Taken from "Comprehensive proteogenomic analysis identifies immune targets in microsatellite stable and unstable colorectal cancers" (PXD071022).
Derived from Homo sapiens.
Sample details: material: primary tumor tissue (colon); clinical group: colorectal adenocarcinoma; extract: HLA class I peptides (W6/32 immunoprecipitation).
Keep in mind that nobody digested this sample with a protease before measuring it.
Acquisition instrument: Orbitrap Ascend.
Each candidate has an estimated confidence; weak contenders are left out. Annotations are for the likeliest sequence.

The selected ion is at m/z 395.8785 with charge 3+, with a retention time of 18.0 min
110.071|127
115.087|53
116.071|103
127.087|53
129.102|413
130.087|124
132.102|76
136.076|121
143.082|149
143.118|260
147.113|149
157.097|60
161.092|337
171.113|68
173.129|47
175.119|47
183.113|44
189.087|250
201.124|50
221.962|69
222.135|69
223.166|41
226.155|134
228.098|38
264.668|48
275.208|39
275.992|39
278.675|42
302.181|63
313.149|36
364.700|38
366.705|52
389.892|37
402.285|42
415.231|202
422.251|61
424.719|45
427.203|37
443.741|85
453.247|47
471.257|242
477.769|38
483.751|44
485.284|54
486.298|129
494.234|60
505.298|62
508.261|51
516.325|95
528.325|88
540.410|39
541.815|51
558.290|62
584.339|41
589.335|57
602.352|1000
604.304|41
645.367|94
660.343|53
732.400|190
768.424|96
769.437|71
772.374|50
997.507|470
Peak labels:
y1-H2O	129.10
y1-NH3	130.09
a2	143.12
y1	147.11
b2	171.11
y6++	366.71
y3	402.29
y7++	415.23
y8++	443.74
y9++	508.26
y4	516.33
y5	645.37
y6	732.40
y9-H2O	997.51
Assignment: AVEGPSENVRK
Match confidence: high
Could also be: -
Molecular formula: C49H84N16O18; Theoretical neutral mass: 1184.6149 Da; Bond coverage: 8 of 10; From protein: Cytochrome b-c1 complex subunit 1, mitochondrial (UQCRC1, P31930); Residues the ladder does not order: A1-V2, V9-R10